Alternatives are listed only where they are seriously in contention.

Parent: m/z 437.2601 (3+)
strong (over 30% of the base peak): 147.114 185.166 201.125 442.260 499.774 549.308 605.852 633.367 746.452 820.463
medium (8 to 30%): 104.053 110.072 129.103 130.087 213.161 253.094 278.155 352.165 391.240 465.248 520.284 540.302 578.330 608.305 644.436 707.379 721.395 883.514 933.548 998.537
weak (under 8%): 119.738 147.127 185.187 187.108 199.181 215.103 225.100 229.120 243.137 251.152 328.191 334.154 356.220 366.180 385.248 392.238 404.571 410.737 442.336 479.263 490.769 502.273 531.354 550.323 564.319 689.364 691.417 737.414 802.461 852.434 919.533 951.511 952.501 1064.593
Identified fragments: 147.114 y1, 278.155 y2, 391.240 y3, 520.284 y4, 633.367 y5, 746.452 y6, 883.514 y7, 442.260 y7²⁺, 998.537 y8, 499.774 y8²⁺, 549.308 y9²⁺, 605.852 y10²⁺, 213.161 b2, 564.319 b5, 919.533 b8, 129.103 y1-H2O, 130.087 y1-NH3, 502.273 y4-H2O, 490.769 y8-H2O²⁺, 540.302 y9-H2O²⁺, 185.166 a2, 187.108 int VD-CO, 215.103 int VD, 225.100 int DH-CO, 243.137 int LE, 251.152 int HL, 253.094 int DH, 328.191 int LVD, 352.165 int VDH, 356.220 int LLE, 366.180 int DHL, 465.248 int LVDH, 479.263 int DHLL, 104.053 Imm-M, 110.072 Imm-H
Candidates, best first:
1. VLVDHLLELMK (prob. 99%)
Modified residues: none; Elemental formula: C60H104N14O16S; Matched intensity: 77%; Bonds covered: 10 of 10; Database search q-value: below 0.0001; Observed mass: 1308.758 Da; Residues the ladder does not order: none

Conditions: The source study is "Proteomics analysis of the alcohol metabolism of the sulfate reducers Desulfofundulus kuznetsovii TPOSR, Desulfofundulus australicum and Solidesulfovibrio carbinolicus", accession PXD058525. Sample details: material: cells; genotype: wild type; treatment: electron donor: ethanol; dose: 20 mM; medium: sulfate basal medium with cobalt and vitamin B12; time: mid-exponential phase. The digestion used trypsin. The instrument in this experiment was Orbitrap Exploris 480; ions were fragmented by HCD.